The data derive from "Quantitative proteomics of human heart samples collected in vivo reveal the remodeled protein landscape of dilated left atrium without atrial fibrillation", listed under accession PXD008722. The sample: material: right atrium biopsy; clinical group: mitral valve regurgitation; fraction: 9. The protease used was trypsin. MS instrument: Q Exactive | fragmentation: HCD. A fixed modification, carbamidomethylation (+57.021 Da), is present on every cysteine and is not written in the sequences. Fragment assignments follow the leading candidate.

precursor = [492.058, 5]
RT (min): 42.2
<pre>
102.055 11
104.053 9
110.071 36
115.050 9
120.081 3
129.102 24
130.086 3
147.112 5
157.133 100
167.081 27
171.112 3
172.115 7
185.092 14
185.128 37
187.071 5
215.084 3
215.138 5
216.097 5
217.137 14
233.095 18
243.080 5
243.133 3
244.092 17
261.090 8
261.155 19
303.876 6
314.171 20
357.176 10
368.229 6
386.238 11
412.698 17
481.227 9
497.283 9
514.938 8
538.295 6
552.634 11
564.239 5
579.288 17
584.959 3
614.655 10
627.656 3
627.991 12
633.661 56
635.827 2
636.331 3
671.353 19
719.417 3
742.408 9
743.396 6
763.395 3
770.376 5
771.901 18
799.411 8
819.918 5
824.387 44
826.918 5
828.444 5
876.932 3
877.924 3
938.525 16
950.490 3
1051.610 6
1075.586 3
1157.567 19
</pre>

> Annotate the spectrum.
y1 147.112, y2 261.155, y4 497.283, y7 824.387, y7²⁺ 412.698, y8²⁺ 481.227, y10 1157.567, y10²⁺ 579.288, y11²⁺ 635.827, y13²⁺ 743.396, y14²⁺ 771.901, y14³⁺ 514.938, y15²⁺ 828.444, y15³⁺ 552.634, y17³⁺ 614.655, y18³⁺ 633.661, y19³⁺ 671.353, b2 185.128, b3 314.171, y1-H2O 129.102, y1-NH3 130.086, y14-NH3²⁺ 763.395, a2 157.133, internal-GG 115.050, internal-LG 171.112, internal-GE 187.071, internal-IE-CO 215.138, internal-EM-CO 233.095, internal-EM-H2O 243.080, internal-IE 243.133, internal-GGE 244.092, internal-EM 261.090, internal-LGGE 357.176, internal-LGSK 386.238, internal-PN(deam)DHV 564.239, imm(E) 102.055, imm(M) 104.053, imm(H) 110.071, y11²⁺ M+1 636.331

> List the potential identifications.
AIEMLGGELGSKIPVHPN(deam)DHVNK, 95%

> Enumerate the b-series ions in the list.
b2 and b3.

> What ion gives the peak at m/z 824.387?
m/z 824.387 is labelled y7, which refers to the last 7 residues (PNDHVNK), charge 1+.